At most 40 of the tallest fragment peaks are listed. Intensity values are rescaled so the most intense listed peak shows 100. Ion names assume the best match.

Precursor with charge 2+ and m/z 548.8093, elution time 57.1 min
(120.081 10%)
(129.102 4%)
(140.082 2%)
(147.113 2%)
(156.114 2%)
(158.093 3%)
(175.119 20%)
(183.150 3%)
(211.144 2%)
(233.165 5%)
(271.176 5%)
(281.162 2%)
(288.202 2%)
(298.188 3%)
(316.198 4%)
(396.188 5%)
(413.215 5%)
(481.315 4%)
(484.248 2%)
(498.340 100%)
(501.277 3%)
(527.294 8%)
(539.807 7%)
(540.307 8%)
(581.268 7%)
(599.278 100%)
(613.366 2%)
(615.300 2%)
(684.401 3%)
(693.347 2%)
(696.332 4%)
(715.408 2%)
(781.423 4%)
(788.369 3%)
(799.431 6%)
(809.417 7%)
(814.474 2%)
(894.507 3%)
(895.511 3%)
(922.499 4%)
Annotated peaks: y1-NH3 (158.093), y1 (175.119), internal PI-CO (183.150), internal PI (211.144), y2-NH3 (271.176), b2-NH3 (281.162), y2 (288.202), b2 (298.188), b3-NH3 (396.188), b3 (413.215), y4-NH3 (481.315), b4 (484.248), y4 (498.340), precursor-H2O^2+ (539.807), precursor-H2O^2+ isotope (540.307), b5-H2O (581.268), b5 (599.278), y5 (613.366), y6 (684.401), b6 (696.332), y7-H2O (781.423), y7 (799.431), b7 (809.417), a8 (894.507), a8 isotope (895.511), b8 (922.499)
Match: [+27.9949]-LRDADPILR (prob. 0.85)
Modified residues: formylation on the N-terminus
Elemental formula: C47H81N15O15
Calculated monoisotopic mass: 1095.6037 Da
Cleavages seen: 7 of 8
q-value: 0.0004
Measured neutral mass: 1095.604 Da

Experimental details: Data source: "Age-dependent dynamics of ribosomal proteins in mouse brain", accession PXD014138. The sample is from Mus musculus. The study examines how ribosomal protein composition changes with age in mouse brain tissues (cerebellum, hippocampus, cortex) compared with liver. Monosomes and polysomes were isolated at juvenile, young adult and mature adult ages and their proteins quantified by LC-MS/MS. Only one run is present, which appears to be a spectral library acquisition. The sample: strain: CD-1 IGS. The proteins had been digested by trypsin. The mass spectrometer was Orbitrap Fusion.